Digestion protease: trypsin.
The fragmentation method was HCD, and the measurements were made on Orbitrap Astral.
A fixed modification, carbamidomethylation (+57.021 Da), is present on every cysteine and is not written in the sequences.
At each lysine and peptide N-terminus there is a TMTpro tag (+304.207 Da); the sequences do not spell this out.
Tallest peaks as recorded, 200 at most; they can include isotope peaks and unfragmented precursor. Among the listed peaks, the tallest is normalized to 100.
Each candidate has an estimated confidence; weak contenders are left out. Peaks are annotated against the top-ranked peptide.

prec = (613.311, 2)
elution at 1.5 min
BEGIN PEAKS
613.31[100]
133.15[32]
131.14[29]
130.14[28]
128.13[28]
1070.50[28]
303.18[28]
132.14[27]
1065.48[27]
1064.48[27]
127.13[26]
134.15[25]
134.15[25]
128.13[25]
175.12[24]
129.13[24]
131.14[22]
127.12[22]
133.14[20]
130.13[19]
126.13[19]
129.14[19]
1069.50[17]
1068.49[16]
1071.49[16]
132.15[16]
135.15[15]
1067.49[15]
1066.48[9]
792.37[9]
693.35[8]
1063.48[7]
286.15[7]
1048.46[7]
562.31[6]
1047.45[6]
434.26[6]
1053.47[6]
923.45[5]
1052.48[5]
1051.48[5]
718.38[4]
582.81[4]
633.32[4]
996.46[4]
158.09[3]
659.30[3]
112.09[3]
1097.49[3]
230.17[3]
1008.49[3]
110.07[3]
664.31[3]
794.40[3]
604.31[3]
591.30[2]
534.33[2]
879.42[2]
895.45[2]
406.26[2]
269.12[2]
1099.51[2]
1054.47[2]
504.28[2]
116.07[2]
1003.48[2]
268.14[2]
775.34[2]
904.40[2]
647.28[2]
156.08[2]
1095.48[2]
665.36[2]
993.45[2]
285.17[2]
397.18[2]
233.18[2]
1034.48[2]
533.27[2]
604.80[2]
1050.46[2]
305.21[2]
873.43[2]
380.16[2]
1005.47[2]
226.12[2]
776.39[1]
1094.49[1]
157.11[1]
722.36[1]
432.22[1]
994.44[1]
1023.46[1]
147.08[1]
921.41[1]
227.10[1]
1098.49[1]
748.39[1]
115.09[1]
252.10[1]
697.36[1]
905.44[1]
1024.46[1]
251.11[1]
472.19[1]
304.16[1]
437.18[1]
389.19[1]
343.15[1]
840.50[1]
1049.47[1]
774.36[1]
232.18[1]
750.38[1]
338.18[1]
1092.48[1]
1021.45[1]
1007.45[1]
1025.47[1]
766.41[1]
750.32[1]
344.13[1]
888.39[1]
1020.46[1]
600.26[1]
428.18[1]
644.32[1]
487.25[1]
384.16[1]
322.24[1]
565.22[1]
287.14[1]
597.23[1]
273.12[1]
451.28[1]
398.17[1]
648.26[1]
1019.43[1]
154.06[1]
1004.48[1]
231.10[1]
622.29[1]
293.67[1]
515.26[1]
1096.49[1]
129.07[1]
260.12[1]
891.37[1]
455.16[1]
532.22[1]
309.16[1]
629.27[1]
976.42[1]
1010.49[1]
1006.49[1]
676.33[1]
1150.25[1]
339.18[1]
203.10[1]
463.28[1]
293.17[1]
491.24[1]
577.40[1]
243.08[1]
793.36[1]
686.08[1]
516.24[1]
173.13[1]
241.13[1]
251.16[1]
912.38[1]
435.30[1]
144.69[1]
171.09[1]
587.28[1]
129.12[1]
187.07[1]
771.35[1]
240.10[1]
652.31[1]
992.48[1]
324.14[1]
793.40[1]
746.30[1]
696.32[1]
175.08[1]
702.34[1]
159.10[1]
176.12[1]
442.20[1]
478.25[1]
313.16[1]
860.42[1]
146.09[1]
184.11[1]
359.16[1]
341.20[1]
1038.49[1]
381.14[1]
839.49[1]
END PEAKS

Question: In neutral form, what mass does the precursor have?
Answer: The value is 1224.607 Da, the product of (m/z − 1.00728) and 2.

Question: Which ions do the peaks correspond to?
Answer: 175.12: y1 +R, 303.18: y2 +Q, 432.22: y3 +E, 533.27: y4 +T, 664.31: y5 +M, 792.37: y6 +Q, 434.26: b1 +E, 562.31: b2 +Q, 693.35: b3 +M, 794.40: b4 +T, 923.45: b5 +E, 157.11: y1-H2O, 158.09: y1-NH3, 285.17: y2-H2O, 286.15: y2-NH3, 515.26: y4-H2O, 516.24: y4-NH3, 647.28: y5-NH3, 774.36: y6-H2O, 775.34: y6-NH3, 676.33: b3-NH3, 776.39: b4-H2O, 905.44: b5-H2O, 1034.48: b6-NH3, 406.26: a1, 534.33: a2, 665.36: a3, 766.41: a4, 895.45: a5, 604.31: prec-H2O++, 604.80: prec-NH3++, 613.31: prec++, 112.09: immonium R-NH3, 305.21: intact tag, 126.13: tag reporter, 127.12: tag reporter, 127.13: tag reporter, 128.13: tag reporter, 128.13: tag reporter, 129.13: tag reporter, 129.14: tag reporter, 130.13: tag reporter, 130.14: tag reporter, 131.14: tag reporter, 131.14: tag reporter, 132.14: tag reporter, 132.15: tag reporter, 133.14: tag reporter, 133.15: tag reporter, 134.15: tag reporter, 134.15: tag reporter, 135.15: tag reporter, 159.10: y1-NH3 iso1, 793.36: y6 iso1

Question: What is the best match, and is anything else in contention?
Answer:
  EQMTEQR	99%